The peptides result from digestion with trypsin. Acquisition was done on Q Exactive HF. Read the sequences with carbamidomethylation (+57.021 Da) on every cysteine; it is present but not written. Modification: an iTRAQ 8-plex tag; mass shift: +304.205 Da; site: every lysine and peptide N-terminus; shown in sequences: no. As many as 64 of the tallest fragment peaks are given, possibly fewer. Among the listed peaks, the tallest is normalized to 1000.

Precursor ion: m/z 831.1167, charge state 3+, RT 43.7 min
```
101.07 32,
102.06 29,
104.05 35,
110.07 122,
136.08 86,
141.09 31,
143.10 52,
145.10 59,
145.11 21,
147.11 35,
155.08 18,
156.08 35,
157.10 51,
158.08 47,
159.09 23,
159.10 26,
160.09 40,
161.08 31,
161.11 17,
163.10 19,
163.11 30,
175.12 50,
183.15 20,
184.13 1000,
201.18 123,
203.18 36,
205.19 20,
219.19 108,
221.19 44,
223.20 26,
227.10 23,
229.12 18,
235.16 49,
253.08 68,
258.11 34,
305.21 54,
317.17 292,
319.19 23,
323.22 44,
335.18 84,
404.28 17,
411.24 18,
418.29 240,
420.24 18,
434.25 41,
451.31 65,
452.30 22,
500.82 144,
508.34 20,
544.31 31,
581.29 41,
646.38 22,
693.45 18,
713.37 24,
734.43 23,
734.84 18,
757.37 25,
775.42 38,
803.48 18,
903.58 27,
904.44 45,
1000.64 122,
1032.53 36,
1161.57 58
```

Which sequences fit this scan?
{"INNEEQEMQAPPIKEL": 0.99}

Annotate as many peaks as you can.
* 418.29 = b1
* 500.82 = y6²⁺
* 1000.64 = y6
* 1161.57 = b7
* 775.42 = b4
* 1032.53 = b6
* 104.05 = Imm-M
* 101.07 = Imm-Q
* 102.06 = Imm-E
* 903.58 = y5
* 452.30 = y5²⁺
* 646.38 = b3
* 693.45 = y3

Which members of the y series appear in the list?
y3, y5 and y6.

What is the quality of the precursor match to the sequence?
The m/z calculates to 831.1156, so the error is +1.3 ppm.

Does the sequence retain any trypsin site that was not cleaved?
1, namely after K14.